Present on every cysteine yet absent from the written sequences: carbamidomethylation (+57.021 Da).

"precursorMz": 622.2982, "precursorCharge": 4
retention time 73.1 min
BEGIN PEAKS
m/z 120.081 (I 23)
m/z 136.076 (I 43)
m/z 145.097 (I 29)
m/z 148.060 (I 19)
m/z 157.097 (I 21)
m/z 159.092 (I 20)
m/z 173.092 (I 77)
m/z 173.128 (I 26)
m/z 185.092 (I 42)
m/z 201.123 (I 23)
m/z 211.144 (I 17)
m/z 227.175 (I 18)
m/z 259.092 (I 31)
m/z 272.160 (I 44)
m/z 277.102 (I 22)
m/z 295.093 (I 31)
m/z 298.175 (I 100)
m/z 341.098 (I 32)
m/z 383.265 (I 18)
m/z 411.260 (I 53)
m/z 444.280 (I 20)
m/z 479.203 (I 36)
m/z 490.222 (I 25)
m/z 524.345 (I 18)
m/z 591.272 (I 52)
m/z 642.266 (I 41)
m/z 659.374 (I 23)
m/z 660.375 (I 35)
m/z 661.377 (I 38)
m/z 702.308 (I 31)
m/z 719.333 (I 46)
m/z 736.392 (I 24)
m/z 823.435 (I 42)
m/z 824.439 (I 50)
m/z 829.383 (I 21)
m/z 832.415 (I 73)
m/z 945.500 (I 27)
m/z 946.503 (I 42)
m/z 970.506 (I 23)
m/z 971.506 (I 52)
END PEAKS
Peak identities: 272.160 is b3, 136.076 is Imm-Y, 642.266 is y5, 479.203 is y4, 173.128 is a2, 201.123 is b2
Rank 1: SIAAGEHHSLILSQDGDLYSCGR
ID confidence: about even, 60%

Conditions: The peptides result from digestion with trypsin. Note that fragmentation was by HCD.